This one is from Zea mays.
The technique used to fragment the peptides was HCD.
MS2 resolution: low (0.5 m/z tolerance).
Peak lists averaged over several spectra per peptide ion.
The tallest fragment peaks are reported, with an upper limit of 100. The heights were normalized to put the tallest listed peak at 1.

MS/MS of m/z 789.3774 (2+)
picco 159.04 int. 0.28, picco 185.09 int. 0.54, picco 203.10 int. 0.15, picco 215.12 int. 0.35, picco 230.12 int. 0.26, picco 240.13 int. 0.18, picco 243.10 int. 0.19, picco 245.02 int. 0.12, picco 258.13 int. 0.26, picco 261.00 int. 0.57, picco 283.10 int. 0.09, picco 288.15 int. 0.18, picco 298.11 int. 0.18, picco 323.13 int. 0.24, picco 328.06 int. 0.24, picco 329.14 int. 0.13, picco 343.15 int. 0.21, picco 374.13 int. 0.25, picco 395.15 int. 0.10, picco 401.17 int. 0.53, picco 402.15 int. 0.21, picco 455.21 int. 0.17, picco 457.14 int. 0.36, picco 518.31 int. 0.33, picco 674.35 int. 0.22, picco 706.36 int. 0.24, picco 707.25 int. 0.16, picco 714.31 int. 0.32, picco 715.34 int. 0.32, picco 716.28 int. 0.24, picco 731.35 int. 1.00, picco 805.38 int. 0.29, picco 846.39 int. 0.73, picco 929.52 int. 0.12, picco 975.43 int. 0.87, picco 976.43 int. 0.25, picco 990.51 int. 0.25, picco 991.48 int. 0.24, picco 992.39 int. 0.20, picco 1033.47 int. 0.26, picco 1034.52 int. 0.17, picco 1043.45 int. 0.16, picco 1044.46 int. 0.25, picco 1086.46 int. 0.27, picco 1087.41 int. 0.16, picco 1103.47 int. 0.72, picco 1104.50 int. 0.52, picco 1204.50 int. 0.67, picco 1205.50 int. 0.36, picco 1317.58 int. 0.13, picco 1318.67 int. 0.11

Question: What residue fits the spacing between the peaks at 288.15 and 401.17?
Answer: A gap of 113.02 fits leucine or isoleucine (L/I), residue mass 113.08.

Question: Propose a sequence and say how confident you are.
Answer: EMLTQEDGSADLIR
Match confidence: near certain, 99%
Other possibilities: none

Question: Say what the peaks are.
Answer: 243.10 (b_2-H2O+); 261.00 (b_2+); 288.15 (y_2+); 374.13 (b_3+); 401.17 (y_3+); 457.14 (b_4-H2O+); 674.35 (y_6+); 714.31 (b_6-H2O+); 715.34 (b_6-NH3+); 731.35 (y_7+); 846.39 (y_8+); 975.43 (y_9+); 976.43 (y_9+ iso1); 1044.46 (b_10-H2O+); 1086.46 (y_10-NH3+); 1087.41 (y_10-NH3+ iso1); 1103.47 (y_10+); 1104.50 (y_10+ iso1); 1204.50 (y_11+); 1205.50 (y_11+ iso1); 1317.58 (y_12+); 1318.67 (y_12+ iso1)

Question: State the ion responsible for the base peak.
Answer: m/z 731.35 is labelled y_7+, which refers to the last 7 residues (GSADLIR), charge 1+.

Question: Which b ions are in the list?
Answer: b2 and b3.

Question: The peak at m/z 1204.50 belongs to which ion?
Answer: The ion observed at m/z 1204.50 is y_11+. It represents the last 11 residues (TQEDGSADLIR), charge 1+.

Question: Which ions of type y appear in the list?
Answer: y2, y3, y6, y7, y8, y9, y10, y11 and y12.